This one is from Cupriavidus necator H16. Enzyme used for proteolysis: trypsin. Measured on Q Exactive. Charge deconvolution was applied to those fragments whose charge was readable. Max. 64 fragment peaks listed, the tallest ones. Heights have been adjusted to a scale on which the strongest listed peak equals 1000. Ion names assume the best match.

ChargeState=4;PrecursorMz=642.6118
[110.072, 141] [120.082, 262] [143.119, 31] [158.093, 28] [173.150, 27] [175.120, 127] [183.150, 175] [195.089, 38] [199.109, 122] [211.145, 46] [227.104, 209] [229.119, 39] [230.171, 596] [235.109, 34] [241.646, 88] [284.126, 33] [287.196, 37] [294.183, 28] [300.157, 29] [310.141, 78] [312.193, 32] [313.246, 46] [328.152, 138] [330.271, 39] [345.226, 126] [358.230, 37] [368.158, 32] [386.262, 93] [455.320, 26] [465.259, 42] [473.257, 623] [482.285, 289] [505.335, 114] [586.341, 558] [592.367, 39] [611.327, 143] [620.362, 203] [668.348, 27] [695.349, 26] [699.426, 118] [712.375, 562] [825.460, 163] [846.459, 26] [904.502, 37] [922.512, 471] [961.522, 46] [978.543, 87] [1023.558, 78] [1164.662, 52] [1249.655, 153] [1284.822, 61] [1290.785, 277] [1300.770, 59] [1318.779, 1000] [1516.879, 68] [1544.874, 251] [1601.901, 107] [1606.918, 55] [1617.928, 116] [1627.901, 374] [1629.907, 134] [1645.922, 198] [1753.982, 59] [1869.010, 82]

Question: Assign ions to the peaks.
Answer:
| m/z | ion |
|---|---|
| 175.120 | y1 |
| 345.226 | y3 |
| 482.285 | y4 |
| 241.646 | y4²⁺ |
| 611.327 | y5 |
| 712.375 | y6 |
| 825.460 | y7 |
| 922.512 | y8 |
| 1023.558 | y9 |
| 1249.655 | y11 |
| 1606.918 | y12 |
| 1753.982 | y13 |
| 1869.010 | y14 |
| 287.196 | b1 |
| 358.230 | b2 |
| 473.257 | b3 |
| 586.341 | b4 |
| 699.426 | b5 |
| 961.522 | b7 |
| 1318.779 | b8 |
| 1544.874 | b10 |
| 1645.922 | b11 |
| 158.093 | y1-NH3 |
| 465.259 | y4-NH3 |
| 695.349 | y6-NH3 |
| 904.502 | y8-H2O |
| 1300.770 | b8-H2O |
| 1627.901 | b11-H2O |
| 1290.785 | a8 |
| 1516.879 | a10 |
| 1617.928 | a11 |
| 183.150 | int(PI-CO) |
| 195.089 | int(HG) |
| 199.109 | int(TP) |
| 211.145 | int(PI) |
| 227.104 | int(PE) |
| 229.119 | int(DL) |
| 294.183 | int(TPI-H2O) |
| 300.157 | int(ADL) |
| 310.141 | int(PET-H2O) |
| 312.193 | int(TPI) |
| 328.152 | int(PET) |
| 368.158 | int(TEH) |
| 455.320 | int(K(tmt)P) |
| 505.335 | int(FK(tmt)) |
| 620.362 | int(DFK(tmt)) |
| 110.072 | immonium H |
| 120.082 | immonium F |
| 230.171 | whole tag |

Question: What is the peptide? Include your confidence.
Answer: (tmt)-GADLLDFK(tmt)PETPITEHGLR (confidence 99%)